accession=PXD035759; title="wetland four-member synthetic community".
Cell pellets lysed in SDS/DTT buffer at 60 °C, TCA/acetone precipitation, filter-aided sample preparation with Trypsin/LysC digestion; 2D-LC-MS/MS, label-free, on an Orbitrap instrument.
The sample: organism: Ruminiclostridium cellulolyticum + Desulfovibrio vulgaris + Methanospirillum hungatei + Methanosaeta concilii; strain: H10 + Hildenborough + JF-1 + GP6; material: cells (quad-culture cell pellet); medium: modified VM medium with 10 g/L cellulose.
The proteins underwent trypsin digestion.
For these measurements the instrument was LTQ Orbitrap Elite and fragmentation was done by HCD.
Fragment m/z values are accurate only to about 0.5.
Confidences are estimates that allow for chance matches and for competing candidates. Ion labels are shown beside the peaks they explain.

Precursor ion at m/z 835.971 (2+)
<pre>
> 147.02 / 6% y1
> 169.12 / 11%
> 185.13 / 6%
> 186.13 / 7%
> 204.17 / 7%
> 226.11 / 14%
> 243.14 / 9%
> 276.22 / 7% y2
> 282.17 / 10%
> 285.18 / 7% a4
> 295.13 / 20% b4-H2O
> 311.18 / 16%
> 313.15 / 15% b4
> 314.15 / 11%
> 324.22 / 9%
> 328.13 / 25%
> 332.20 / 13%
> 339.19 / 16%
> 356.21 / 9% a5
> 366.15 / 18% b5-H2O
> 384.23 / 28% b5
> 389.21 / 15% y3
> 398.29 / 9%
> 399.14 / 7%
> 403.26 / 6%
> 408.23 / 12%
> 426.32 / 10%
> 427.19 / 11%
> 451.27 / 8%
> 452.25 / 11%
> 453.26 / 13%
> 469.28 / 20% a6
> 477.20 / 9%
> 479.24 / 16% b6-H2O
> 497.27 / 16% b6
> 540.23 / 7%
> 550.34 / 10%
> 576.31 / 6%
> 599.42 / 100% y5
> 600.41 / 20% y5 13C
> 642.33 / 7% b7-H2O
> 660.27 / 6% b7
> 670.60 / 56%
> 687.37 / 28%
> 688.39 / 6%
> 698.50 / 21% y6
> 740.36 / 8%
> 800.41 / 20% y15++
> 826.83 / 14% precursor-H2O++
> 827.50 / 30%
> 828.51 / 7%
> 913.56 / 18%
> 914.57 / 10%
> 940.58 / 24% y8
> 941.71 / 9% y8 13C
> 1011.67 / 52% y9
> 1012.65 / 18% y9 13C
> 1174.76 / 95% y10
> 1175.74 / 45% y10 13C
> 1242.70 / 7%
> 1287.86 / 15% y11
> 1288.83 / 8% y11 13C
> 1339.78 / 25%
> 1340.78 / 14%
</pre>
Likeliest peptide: ASGPAIYALQ(deam)VPLLEK (0.98)
Calculated monoisotopic mass: 1669.9291 Da; Bonds covered: 11 of 15; From protein: Extracellular solute-binding protein family 5 (Ccel_1768, B8I2X6); Protein positions: 207-222; Precursor neutral mass: 1669.927 Da; Order taken from the database: S2-P4, L9-Q10, P12-L13